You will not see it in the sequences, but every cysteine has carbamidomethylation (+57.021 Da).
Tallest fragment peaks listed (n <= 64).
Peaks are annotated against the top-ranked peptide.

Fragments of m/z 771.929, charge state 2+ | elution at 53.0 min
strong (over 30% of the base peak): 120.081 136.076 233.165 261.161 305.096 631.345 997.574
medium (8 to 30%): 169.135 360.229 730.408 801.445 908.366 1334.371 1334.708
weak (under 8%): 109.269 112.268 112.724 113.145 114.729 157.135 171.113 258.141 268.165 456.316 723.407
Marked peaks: y6 631.345; y7 +V 730.408; y8 +A 801.445; y10 +PV 997.574; b2 +FL 261.161; b3 +V 360.229; y2-17 258.141; a2 233.165; internal VA 171.113; internal PVA 268.165; immonium F 120.081
Peptide call: FLVADPVAVGEAVQK, highly likely
Mods: none
Molecular formula: C71H115N17O21
Calculated mass: 1541.8453 Da
Intensity explained: 73%
Backbone bonds with an ion: 6 of 14
Protein's organism: Sordaria macrospora

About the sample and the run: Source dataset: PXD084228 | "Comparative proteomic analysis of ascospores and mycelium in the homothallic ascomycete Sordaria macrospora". The sample originates from Sordaria macrospora. Enzyme used for proteolysis: trypsin. Instrument used: Q Exactive HF. Fragmentation used: HCD.